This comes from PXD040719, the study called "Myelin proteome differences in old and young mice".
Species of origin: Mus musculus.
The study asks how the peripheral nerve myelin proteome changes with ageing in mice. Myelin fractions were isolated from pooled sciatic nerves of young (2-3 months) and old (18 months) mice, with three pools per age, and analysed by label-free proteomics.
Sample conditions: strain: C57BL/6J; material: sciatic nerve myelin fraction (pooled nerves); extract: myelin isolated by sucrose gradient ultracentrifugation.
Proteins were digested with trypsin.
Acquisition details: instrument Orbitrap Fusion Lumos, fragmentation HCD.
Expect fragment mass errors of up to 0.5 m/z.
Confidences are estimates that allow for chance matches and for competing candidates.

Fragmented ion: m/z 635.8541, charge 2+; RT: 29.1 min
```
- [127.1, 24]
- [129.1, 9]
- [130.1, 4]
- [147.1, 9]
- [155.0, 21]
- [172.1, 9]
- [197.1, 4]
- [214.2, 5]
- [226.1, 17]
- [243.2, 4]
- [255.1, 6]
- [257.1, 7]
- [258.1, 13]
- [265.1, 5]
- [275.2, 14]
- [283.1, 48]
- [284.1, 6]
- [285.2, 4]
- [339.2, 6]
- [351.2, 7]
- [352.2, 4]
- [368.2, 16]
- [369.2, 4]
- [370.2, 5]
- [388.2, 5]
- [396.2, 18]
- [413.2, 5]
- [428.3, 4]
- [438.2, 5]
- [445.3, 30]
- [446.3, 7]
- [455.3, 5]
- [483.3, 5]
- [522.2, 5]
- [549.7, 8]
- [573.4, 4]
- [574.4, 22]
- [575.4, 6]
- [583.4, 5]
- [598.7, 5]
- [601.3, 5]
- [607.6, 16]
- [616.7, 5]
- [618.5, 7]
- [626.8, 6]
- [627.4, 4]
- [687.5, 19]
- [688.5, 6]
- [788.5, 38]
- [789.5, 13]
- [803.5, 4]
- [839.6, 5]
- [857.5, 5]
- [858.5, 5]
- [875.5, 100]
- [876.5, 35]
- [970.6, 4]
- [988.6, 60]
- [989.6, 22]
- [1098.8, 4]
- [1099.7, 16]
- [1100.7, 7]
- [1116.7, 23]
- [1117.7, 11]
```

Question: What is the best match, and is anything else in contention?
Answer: GPQLSTLEGLQK - secure, 99%

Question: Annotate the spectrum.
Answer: 127.1 a2, 129.1 y1-H2O, 147.1 y1, 155.0 b2, 255.1 a3, 258.1 y2-NH3, 265.1 b3-H2O, 275.2 y2, 283.1 b3, 368.2 a4, 370.2 y3-H2O, 388.2 y3, 396.2 b4, 428.3 y4-NH3, 438.2 y8 2+, 445.3 y4, 446.3 y4 isotope, 455.3 a5, 483.3 b5, 574.4 y5, 575.4 y5 isotope, 607.6 y11 2+, 687.5 y6, 688.5 y6 isotope, 788.5 y7, 789.5 y7 isotope, 857.5 y8-H2O, 875.5 y8, 876.5 y8 isotope, 970.6 y9-H2O, 988.6 y9, 989.6 y9 isotope, 1098.8 y10-H2O, 1099.7 y10-NH3, 1100.7 y10-NH3 isotope, 1116.7 y10, 1117.7 y10 isotope

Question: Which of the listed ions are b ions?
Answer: b2, b3, b4 and b5.

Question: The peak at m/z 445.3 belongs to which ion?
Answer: It is y4 at m/z 445.3: the last 4 residues (GLQK), charge 1+.

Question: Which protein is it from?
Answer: Erythrocyte membrane protein band 4.1 like 3 (Epb41l3, A0A5F8MPE1), residues 602 to 613.

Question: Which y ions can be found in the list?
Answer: y1, y2, y3, y4, y5, y6, y7, y8, y9, y10 and y11.